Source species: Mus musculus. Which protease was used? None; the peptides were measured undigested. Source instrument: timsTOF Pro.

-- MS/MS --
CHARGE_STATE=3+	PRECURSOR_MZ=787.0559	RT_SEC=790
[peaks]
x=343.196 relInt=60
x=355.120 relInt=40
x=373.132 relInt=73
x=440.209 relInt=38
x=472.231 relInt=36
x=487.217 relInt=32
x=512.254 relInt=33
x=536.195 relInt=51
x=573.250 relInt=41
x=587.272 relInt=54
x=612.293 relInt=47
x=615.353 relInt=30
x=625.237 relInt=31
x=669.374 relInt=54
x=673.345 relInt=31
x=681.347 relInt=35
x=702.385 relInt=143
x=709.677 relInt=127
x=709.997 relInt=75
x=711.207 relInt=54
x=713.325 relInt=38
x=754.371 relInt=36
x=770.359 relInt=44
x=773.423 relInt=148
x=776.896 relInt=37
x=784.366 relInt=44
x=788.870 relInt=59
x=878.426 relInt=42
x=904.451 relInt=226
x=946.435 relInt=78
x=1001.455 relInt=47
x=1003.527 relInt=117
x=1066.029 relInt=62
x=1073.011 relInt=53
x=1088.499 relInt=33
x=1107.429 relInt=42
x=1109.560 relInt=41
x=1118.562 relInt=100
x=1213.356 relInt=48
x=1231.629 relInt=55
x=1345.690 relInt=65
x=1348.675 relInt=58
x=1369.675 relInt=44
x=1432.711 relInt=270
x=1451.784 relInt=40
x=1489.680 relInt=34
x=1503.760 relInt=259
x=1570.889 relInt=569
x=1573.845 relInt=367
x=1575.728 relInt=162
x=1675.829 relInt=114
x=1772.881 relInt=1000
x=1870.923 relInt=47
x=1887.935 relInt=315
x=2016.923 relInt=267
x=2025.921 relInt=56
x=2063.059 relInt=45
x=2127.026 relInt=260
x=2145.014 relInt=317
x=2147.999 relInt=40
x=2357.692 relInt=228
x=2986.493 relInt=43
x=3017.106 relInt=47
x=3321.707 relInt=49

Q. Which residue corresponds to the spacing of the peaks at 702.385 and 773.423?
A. The observed gap, 71.038, agrees with the residue mass of alanine (A), 71.037.

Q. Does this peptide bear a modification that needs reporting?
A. No.

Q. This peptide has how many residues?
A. 23 residues.

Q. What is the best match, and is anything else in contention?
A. TIQEDPTAASGGLDVMASQKRPS
Conf.: 99%

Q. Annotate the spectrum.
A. 615.353 is y5; 702.385 is y6 +S; 773.423 is y7 +A; 904.451 is y8 +M; 1003.527 is y9 +V; 1118.562 is y10 +D; 1231.629 is y11 +L; 1345.690 is y13 +GG; 673.345 is y13²⁺; 1432.711 is y14 +S; 1503.760 is y15 +A; 1675.829 is y17 +TA; 1772.881 is y18 +P; 1887.935 is y19 +D; 2145.014 is y21 +QE; 1073.011 is y21²⁺; 343.196 is b3 +TIQ; 472.231 is b4 +E; 587.272 is b5 +D; 878.426 is y18-NH3²⁺; 1870.923 is y19-NH3; 2127.026 is y21-H2O; 355.120 is int. QED-H2O; 373.132 is int. QED

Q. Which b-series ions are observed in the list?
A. b3, b4 and b5.

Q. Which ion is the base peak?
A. The ion y18 gives the peak at m/z 1772.881; it corresponds to the last 18 residues (PTAASGGLDVMASQKRPS), charge 1+.